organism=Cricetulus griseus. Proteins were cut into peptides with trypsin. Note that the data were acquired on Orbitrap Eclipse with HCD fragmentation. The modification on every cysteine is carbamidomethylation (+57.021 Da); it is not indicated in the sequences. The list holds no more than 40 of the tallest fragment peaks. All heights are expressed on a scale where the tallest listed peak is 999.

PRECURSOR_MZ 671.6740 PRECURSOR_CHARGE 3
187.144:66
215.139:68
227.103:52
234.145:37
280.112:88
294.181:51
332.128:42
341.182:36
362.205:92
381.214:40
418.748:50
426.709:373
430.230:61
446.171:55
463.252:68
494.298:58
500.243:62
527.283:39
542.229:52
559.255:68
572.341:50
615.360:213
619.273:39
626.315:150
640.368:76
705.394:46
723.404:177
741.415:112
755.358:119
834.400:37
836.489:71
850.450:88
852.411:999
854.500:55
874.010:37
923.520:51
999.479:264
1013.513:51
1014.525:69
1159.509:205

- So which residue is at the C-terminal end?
  Lysine [K].

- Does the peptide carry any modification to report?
  No.

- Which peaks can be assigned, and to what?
  234.15 y2 +SK
362.21 y4 +GA
463.25 y5 +T
626.32 y6 +Y
755.36 y7 +E
852.41 y8 +P
426.71 y8++
999.48 y9 +F
500.24 y9++
1159.51 y10 +C
215.14 b2 +IT
430.23 b4 +QS
527.28 b5 +P
640.37 b6 +L
741.42 b7 +T
854.50 b8 +I
1014.53 b9 +C
834.40 y8-H2O
723.40 b7-H2O
836.49 b8-H2O
187.14 a2
227.10 internal-PE
619.27 internal-PEYTGA

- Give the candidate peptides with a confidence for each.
  ITQSPLTICFPEYTGASK - 99%

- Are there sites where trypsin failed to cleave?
  No site was missed.

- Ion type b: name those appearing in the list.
  b2, b4, b5, b6, b7, b8 and b9.

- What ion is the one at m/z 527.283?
  m/z: 527.283 | Ion: b5 | Description: the first 5 residues (ITQSP), charge 1+

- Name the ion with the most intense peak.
  For m/z 852.411, the assignment is y8: the last 8 residues (PEYTGASK), charge 1+.